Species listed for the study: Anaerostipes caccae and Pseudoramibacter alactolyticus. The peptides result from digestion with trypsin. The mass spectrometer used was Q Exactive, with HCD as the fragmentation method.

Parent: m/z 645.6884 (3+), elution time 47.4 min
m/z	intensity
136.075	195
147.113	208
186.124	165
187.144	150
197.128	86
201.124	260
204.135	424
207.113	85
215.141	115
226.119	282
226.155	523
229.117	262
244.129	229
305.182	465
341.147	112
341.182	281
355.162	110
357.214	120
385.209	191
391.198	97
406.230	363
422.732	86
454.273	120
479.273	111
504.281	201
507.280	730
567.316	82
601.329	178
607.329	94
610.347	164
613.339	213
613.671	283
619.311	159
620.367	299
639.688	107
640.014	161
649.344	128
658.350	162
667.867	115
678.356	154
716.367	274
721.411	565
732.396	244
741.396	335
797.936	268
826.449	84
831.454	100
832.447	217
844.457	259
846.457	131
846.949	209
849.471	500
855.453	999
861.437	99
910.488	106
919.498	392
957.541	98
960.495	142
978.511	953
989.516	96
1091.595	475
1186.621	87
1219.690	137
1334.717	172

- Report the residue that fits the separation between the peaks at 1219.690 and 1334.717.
  Measured gap 115.027 versus residue mass 115.027: a match to aspartate (D).

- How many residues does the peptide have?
  A total of 17 residues.

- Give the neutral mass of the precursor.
  1934.043 Da, obtained as 3 × (m/z − 1.00728).

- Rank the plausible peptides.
  1) PKDLFDKIEQTITTTGK - very strong

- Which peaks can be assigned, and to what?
    855.453 y15^2
  978.511 y9
  507.280 y5
  721.411 y7
  226.155 b2
  849.471 y8
  1091.595 y10
  305.182 y3
  204.135 y2
  919.498 y16^2
  406.230 y4
  741.396 y13^2
  620.367 y6
  613.671 y16^3 M+1
  341.182 b3
  716.367 b6
  797.936 y14^2
  229.117 DL internal
  201.124 DL-28 internal
  844.457 b7
  732.396 y13-18^2
  244.129 KD internal
  832.447 y8-17
  613.339 y16^3
  147.113 y1
  504.281 KDLF internal
  601.329 b5
  1334.717 y12
  186.124 y2-18
  610.347 y11^2
  658.350 b11^2
  640.014 precursor-17^3
  187.144 TI-28 internal
  960.495 y9-18
  1219.690 y11
  649.344 b11-18^2
  357.214 KDL internal
  215.141 TI internal
  667.867 y12^2
  479.273 b8^2
  639.688 precursor-18^3
  910.488 y16-18^2
  831.454 y8-18
  957.541 b8
  391.198 FDK internal
  422.732 b7^2
  197.128 TI-18 internal
  826.449 b7-18